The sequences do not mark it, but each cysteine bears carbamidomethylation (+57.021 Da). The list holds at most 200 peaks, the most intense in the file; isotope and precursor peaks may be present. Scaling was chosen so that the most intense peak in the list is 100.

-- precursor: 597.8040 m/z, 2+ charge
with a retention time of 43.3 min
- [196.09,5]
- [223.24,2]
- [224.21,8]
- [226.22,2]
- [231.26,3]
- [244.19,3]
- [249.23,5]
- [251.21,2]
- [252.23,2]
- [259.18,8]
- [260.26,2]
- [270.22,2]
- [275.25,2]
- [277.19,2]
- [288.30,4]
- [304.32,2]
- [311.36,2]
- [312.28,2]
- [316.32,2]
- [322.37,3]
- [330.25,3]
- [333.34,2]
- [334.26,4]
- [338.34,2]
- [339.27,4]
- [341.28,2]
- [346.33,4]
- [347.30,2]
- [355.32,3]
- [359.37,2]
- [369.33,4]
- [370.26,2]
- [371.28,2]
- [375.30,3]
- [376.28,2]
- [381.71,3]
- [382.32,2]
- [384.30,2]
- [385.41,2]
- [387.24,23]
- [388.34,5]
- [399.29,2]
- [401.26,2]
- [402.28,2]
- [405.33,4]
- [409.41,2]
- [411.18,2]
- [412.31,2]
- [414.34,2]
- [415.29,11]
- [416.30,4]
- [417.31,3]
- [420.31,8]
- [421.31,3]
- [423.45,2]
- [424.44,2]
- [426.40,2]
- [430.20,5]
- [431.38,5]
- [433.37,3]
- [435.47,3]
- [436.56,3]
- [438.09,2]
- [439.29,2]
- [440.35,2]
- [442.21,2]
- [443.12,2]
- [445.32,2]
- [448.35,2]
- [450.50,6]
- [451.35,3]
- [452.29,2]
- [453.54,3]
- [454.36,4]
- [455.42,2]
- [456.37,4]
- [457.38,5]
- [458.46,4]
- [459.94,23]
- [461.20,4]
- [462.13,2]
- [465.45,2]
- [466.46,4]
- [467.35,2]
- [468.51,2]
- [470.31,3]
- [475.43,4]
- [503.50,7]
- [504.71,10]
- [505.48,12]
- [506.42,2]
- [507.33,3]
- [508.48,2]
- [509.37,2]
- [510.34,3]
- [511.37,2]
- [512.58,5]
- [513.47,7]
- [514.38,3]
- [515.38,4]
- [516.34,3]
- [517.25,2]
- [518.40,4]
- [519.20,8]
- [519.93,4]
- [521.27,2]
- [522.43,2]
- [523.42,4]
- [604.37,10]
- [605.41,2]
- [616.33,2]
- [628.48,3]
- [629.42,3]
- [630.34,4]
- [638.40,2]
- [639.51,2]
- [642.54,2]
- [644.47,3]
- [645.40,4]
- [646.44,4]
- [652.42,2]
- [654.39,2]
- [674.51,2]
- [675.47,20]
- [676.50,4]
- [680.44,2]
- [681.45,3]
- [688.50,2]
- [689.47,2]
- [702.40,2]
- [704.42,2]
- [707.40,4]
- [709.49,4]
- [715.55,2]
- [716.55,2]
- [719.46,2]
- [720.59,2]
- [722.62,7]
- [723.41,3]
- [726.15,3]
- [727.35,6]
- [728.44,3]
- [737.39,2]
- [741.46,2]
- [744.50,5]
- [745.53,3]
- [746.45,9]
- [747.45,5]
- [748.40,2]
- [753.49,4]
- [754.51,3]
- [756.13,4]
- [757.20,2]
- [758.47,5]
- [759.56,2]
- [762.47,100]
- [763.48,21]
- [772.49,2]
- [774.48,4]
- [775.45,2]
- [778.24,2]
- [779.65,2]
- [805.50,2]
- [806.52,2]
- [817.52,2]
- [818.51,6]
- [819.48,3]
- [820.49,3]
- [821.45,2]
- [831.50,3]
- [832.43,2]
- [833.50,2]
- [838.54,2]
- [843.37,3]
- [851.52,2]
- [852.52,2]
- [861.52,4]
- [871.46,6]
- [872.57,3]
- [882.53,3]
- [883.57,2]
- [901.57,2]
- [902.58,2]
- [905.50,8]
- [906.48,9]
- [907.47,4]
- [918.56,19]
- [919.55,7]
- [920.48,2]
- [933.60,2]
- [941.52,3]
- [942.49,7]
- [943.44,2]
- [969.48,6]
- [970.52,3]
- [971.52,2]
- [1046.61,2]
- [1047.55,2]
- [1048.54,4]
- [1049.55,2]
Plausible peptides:
- EFGVSAEEAKK | 0.99
PTMs: none
Molecular formula: C52H83N13O19
Calculated mass: 1193.5928 Da
Intensity explained: 29%
Bonds covered: 8 of 10
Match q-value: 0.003
Protein: Putative hydrolase (Bd0963, Q6MP97)
Stretches of unproven order: E1-F2
Peak assignments:
b2-H2O: 259.18
y2: 275.25
b3: 334.26
y3: 346.33
b4-H2O: 415.29
y9++: 459.94
y4: 475.43
y5: 604.37
y5 M+1: 605.41
y6: 675.47
y6 M+1: 676.50
y7: 762.47
y7 M+1: 763.48
y8: 861.52
y9: 918.56
y9 M+1: 919.55

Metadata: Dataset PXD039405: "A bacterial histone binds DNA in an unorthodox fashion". Experimental condition: organism: Bdellovibrio bacteriovorus; material: cells; extract: sucrose gradient top fraction (soluble cytosolic proteins); method: LTQ Orbitrap Velos, CID, 120 min stepped gradient. The digest was prepared with trypsin. Fragmentation: CID. Fragment masses are of low resolution, good to about 0.5 m/z.